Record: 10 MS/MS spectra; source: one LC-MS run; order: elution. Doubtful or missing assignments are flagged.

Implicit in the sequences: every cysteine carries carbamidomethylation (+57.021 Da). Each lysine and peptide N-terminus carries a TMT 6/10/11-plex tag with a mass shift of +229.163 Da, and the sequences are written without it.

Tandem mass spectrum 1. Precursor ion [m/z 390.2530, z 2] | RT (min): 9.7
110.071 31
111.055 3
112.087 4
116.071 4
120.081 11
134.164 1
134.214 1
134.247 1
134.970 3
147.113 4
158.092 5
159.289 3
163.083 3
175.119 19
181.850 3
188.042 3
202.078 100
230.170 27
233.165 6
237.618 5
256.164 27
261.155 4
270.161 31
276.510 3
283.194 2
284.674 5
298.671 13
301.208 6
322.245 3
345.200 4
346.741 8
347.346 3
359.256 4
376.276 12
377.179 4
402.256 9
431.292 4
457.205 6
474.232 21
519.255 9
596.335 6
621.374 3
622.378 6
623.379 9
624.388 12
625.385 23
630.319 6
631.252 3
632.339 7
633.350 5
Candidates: no confident match

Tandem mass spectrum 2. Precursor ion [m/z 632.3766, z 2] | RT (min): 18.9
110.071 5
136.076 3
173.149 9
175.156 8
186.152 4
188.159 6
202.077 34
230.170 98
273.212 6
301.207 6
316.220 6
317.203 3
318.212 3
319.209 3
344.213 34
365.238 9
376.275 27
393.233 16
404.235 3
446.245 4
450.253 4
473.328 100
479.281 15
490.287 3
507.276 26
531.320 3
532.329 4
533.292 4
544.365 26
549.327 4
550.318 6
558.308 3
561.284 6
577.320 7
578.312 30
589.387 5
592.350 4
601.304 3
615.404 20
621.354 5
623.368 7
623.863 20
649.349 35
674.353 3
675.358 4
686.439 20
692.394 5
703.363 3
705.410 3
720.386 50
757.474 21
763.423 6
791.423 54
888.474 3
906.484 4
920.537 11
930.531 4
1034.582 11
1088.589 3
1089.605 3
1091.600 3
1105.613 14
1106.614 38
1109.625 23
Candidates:
1. NYAAAAPK 0.98
Explained peaks:
136.08 → immonium Y
230.17 → cleaved tag
316.22 → a1
344.21 → b1
376.28 → y1
473.33 → y2
479.28 → a2
507.28 → b2
544.37 → y3
550.32 → a3
561.28 → b3-17
578.31 → b3
615.40 → y4
621.35 → a4
623.37 → prec-18(2+)
623.86 → prec-17(2+)
649.35 → b4
686.44 → y5
692.39 → a5
703.36 → b5-17
720.39 → b5
757.47 → y6
763.42 → a6
791.42 → b6
888.47 → b7
920.54 → y7

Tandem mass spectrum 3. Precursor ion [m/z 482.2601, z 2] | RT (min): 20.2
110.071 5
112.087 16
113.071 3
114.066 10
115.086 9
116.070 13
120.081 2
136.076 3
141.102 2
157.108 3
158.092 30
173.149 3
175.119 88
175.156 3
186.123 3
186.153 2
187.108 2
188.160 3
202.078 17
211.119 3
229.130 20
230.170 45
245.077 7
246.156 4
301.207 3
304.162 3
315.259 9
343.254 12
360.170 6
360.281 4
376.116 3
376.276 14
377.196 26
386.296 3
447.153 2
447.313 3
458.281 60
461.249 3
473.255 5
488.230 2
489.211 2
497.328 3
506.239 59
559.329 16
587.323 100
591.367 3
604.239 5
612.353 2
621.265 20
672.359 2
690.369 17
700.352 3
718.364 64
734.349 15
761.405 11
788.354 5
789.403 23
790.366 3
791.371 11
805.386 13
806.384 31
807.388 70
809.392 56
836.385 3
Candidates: none found

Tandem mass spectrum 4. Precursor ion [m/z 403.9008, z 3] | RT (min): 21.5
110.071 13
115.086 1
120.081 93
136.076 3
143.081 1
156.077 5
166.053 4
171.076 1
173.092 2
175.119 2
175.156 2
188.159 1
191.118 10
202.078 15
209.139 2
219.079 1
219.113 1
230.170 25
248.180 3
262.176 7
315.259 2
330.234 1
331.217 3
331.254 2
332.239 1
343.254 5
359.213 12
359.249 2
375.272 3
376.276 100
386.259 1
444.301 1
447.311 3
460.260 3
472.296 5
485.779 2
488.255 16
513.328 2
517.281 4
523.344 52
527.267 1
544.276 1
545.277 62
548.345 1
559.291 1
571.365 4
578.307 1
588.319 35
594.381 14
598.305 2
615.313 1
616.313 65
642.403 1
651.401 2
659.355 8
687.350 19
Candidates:
1. EEGAAFK 0.90
Explained peaks:
115.09 → int(AA-28)
120.08 → immonium F
143.08 → int(AA)
191.12 → int(AF-28)
219.11 → int(AF)
230.17 → cleaved tag
262.18 → y2(2+)
331.22 → a1
359.21 → b1
359.25 → y1-17
376.28 → y1
460.26 → a2
488.26 → b2
517.28 → a3
523.34 → y2
527.27 → b3-18
545.28 → b3
588.32 → a4
594.38 → y3
598.31 → b4-18
616.31 → b4
659.36 → a5
687.35 → b5

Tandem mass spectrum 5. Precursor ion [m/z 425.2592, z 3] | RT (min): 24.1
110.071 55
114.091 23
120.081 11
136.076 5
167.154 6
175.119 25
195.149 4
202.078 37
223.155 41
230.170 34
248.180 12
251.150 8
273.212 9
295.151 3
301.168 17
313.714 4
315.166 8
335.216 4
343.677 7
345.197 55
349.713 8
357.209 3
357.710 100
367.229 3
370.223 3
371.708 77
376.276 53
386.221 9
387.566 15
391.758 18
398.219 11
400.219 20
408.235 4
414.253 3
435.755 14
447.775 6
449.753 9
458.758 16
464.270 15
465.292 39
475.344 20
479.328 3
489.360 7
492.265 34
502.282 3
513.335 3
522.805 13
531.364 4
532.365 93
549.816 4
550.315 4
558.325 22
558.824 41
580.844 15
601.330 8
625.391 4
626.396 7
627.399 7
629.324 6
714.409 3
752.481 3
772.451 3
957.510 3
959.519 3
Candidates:
1. DFHIVGK 0.30
2. DFHIGVK 0.10
3. anything else 0.60
These differ by one swap of neighbours.
Explained peaks, assuming the first:
110.07 → immonium H
120.08 → immonium F
223.16 → int(HI-28)
230.17 → cleaved tag
251.15 → int(HI)
315.17 → b3(2+)
345.20 → b1
371.71 → b4(2+)
376.28 → y1
391.76 → y5(2+)
398.22 → int(FHI)
449.75 → b6(2+)
464.27 → a2
465.29 → y6(2+)
492.27 → b2
532.37 → y3
601.33 → a3
629.32 → b3

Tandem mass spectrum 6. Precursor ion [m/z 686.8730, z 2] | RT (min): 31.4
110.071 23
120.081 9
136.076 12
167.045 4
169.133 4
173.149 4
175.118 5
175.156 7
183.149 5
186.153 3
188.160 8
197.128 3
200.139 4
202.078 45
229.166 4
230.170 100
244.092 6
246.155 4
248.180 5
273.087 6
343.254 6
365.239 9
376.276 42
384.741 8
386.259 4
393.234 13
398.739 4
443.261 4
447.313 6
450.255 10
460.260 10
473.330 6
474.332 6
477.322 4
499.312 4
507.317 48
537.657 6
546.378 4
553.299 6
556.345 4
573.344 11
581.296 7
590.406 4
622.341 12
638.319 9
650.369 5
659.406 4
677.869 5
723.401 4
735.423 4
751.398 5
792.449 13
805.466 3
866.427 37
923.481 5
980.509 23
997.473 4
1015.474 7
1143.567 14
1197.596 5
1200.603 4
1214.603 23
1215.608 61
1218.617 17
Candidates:
1. YGMGLDMK 0.98
Explained peaks:
136.08 → immonium Y
230.17 → cleaved tag
365.24 → a1
376.28 → y1
393.23 → b1
450.26 → b2
507.32 → y2
553.30 → a3
581.30 → b3
622.34 → y3
638.32 → b4
677.87 → prec-18(2+)
723.40 → a5
735.42 → y4
751.40 → b5
792.45 → y5
866.43 → b6
923.48 → y6
980.51 → y7
997.47 → b7

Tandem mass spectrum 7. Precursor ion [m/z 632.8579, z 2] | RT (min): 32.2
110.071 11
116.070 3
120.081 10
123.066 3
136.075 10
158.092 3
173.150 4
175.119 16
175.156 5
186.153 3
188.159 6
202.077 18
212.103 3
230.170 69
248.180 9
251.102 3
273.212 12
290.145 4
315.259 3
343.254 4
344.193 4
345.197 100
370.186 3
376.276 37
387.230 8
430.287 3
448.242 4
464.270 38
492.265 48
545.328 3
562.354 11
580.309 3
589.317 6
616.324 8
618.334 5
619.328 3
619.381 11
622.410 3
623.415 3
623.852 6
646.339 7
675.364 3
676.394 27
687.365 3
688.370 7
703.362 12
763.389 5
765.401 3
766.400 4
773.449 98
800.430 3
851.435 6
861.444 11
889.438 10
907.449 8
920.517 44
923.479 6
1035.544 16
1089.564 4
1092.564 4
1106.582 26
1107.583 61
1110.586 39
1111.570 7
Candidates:
1. DFPGGWK 0.90
Explained peaks:
120.08 → immonium F
212.10 → int(PGG)
230.17 → cleaved tag
345.20 → b1
376.28 → y1
387.23 → y5(2+)
464.27 → a2
492.27 → b2
545.33 → y2-17
562.35 → y2
589.32 → b3
619.38 → y3
623.85 → prec-18(2+)
646.34 → b4
675.36 → a5
676.39 → y4
703.36 → b5
773.45 → y5
861.44 → a6
889.44 → b6
920.52 → y6

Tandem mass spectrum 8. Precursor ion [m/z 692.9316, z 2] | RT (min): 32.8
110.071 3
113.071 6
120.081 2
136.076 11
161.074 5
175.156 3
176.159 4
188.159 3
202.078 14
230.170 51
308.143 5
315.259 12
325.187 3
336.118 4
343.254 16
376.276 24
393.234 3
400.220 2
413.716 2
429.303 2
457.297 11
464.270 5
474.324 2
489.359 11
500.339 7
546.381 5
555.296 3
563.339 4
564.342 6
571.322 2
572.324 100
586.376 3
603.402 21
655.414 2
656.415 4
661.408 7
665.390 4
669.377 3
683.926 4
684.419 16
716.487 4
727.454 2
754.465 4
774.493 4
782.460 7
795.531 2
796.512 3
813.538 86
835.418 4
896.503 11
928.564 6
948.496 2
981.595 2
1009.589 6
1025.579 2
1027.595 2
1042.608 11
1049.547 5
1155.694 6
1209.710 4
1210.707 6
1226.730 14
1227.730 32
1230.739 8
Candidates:
1. LNDPINLK 0.98
Explained peaks:
230.17 → cleaved tag
315.26 → a1
325.19 → int(PIN)
343.25 → b1
376.28 → y1
429.30 → a2
457.30 → b2
489.36 → y2
555.30 → b3-17
572.32 → b3
586.38 → y3-17
603.40 → y3
669.38 → b4
683.93 → prec-18(2+)
684.42 → prec-17(2+)
716.49 → y4
754.47 → a5
782.46 → b5
796.51 → y5-17
813.54 → y5
896.50 → b6
928.56 → y6
981.60 → a7
1009.59 → b7
1025.58 → y7-17
1042.61 → y7

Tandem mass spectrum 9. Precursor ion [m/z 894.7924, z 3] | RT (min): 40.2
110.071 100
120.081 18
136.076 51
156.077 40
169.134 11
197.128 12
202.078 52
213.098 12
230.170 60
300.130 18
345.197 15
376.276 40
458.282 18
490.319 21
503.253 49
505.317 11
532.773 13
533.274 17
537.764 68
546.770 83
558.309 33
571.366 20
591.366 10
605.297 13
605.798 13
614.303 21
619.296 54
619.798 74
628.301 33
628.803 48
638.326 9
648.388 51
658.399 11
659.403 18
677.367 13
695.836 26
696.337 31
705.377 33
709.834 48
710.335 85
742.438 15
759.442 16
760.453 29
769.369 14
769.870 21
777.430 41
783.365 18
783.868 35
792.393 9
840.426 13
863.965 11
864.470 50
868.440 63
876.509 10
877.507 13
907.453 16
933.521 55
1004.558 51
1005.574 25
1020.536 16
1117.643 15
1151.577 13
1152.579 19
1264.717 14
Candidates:
1. NVDFYHSYYFLAGVEGTNK 0.99
Explained peaks:
110.07 → immonium H
120.08 → immonium F
136.08 → immonium Y
230.17 → cleaved tag
376.28 → y1
490.32 → y2
503.25 → b6(2+)
537.76 → b7-18(2+)
546.77 → b7(2+)
558.31 → b3
591.37 → y3
619.30 → b8-18(2+)
619.80 → b8-18(2+) M+1
628.30 → b8(2+)
628.80 → b8(2+) M+1
648.39 → y4
705.38 → b4
709.83 → b9(2+)
777.43 → y5
783.37 → b10(2+)
868.44 → b5
933.52 → y7
1004.56 → y8
1117.64 → y9
1264.72 → y10

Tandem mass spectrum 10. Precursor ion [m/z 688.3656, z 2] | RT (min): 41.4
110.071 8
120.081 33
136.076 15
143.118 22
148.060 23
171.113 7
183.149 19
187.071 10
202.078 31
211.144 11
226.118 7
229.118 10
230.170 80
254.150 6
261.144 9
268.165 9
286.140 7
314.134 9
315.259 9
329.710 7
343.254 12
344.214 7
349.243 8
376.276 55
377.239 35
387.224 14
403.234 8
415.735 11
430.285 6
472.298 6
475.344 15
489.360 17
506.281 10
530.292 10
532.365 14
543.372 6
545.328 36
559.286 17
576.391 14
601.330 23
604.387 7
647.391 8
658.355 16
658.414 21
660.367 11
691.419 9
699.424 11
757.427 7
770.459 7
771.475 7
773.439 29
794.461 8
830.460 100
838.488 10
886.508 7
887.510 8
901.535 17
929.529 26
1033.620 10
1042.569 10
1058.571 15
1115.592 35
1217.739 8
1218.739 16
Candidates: unidentified

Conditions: Sampled organism(s): Chryseobacterium sp. P567. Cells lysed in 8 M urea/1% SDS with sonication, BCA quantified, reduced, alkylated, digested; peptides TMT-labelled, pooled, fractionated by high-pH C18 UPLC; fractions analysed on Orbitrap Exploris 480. Recorded for this sample: strain: WX1; material: cells; time: 24 h; medium: doxycycline degradation medium. Enzyme used for proteolysis: trypsin. Spectra from Orbitrap Exploris 480, fragmentation method HCD.